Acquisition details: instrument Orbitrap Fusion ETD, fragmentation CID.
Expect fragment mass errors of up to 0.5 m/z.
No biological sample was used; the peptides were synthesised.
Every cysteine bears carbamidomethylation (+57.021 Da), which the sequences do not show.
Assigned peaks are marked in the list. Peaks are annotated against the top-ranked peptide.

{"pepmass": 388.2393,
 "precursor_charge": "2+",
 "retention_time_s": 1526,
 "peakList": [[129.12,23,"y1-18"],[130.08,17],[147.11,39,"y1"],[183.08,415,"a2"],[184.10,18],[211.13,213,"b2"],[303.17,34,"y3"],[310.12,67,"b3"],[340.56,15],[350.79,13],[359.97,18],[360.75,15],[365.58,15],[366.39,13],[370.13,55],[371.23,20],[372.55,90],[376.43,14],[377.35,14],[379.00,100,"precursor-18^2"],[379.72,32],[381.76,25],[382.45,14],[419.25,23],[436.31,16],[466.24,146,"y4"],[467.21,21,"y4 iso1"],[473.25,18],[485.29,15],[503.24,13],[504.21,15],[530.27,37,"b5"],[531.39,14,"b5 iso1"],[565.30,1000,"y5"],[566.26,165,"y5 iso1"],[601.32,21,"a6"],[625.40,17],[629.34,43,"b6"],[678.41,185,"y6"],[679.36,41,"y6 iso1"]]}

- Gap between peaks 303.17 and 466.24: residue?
  Gap: 163.07 | Match: tyrosine (Y) | Residue mass: 163.06

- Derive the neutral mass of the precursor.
  The calculation (m/z − 1.00728) × 2 returns 774.464 Da.

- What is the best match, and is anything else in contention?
  PIVYGVK
Est. probability: 0.99

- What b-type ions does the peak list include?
  b2, b3, b5 and b6.

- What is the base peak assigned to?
  m/z 565.30 is due to y5, that is, the last 5 residues (VYGVK), charge 1+.

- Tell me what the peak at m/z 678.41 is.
  Peak m/z 678.41 -> y6: the last 6 residues (IVYGVK), charge 1+.